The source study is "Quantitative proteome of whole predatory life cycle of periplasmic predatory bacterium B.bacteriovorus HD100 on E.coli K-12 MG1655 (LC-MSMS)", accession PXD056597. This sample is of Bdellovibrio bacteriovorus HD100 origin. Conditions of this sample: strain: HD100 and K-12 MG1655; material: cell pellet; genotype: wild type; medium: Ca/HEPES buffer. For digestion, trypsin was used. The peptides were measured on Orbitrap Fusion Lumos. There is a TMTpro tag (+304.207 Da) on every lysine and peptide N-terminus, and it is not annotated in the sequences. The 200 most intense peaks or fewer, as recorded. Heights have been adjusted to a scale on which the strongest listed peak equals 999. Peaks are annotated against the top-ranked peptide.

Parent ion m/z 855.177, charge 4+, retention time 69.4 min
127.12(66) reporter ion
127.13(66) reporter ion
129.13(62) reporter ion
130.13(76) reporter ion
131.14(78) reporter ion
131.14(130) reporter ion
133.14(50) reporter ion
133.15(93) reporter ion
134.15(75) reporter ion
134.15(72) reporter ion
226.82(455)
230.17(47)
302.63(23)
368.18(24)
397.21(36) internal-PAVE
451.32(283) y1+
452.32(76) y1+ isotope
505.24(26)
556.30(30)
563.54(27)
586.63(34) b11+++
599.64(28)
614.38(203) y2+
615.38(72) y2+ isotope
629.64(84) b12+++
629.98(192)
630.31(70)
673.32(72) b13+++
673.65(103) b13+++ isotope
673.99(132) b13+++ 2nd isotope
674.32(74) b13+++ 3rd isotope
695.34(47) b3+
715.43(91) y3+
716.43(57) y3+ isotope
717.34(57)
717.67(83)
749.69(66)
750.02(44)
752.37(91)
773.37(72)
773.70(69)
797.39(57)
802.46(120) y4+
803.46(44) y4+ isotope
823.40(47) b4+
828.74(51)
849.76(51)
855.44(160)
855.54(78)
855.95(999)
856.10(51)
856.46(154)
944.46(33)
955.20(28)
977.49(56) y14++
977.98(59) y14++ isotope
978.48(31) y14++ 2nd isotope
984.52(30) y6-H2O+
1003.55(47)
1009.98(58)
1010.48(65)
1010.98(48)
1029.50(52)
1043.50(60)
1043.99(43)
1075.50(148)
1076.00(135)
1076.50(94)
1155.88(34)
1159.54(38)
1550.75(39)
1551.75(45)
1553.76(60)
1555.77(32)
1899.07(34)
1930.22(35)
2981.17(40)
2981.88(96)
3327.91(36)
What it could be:
#1 QM[+15.9949]DQWVELNRHEMMPAVEASTYK (prob. 0.90)
Mods: oxidation on M2
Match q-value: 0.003
Protein: Uncharacterized protein (Bd2058, Q6MLF3)
Location: 87-109
Neutral mass: 3416.679 Da
Residues the ladder does not order: Q1-D3, W5-N9, R10-H11, M14-A19